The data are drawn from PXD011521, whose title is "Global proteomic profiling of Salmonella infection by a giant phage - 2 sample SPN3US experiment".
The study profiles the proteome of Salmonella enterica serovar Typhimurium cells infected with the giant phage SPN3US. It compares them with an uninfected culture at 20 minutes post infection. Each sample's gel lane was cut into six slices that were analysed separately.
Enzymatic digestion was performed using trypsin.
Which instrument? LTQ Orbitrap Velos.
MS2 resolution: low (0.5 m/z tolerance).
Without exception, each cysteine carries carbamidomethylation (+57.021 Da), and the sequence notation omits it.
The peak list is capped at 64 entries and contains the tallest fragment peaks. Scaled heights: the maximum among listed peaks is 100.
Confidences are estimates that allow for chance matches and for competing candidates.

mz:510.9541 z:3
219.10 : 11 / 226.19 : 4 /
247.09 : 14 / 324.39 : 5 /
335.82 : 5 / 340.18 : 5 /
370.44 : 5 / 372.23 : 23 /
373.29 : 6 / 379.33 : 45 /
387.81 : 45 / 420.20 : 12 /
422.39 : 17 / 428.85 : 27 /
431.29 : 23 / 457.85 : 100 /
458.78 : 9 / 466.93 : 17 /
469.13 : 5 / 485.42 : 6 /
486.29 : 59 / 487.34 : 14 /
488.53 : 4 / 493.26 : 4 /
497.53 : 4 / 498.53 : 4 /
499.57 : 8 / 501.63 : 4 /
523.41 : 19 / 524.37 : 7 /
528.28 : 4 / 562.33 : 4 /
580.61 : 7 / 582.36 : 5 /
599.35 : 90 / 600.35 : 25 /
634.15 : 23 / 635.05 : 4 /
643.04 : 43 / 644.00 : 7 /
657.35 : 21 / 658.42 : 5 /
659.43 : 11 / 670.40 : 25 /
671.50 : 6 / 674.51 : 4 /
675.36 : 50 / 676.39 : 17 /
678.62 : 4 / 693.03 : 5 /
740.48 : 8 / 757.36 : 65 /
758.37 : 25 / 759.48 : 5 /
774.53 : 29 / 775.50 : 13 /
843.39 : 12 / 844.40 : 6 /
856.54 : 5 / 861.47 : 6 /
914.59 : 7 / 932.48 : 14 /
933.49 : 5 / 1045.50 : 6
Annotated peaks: 372.23 is y3; 486.29 is y4; 599.35 is y5; 670.40 is y6; 335.82 is y6++; 757.36 is y7; 379.33 is y7++; 856.54 is y8; 428.85 is y8++; 485.42 is y9++; 643.04 is y12++; 247.09 is b2; 562.33 is b5; 675.36 is b6; 774.53 is b7; 387.81 is b7++; 861.47 is b8; 431.29 is b8++; 932.48 is b9; 466.93 is b9++; 1045.50 is b10; 523.41 is b10++; 582.36 is y5-NH3; 657.35 is b6-H2O; 422.39 is b8-H2O++; 457.85 is b9-H2O++; 219.10 is a2; 420.20 is y8-NH3++ or y8-H2O++; 373.29 is y3 iso1; 487.34 is y4 iso1; 600.35 is y5 iso1; 658.42 is b6-H2O iso1; 671.50 is y6 iso1; 676.39 is b6 iso1; 758.37 is y7 iso1; 775.50 is b7 iso1; 933.49 is b9 iso1
Interpretation: FVIDSIVSAINPQK
Chance of being right: 0.99
Next best: nothing close
Molecular formula: C70H115N17O21
Theoretical neutral mass: 1529.8453 Da
Error: -3.2 ppm
Precursor neutral mass: 1529.840 Da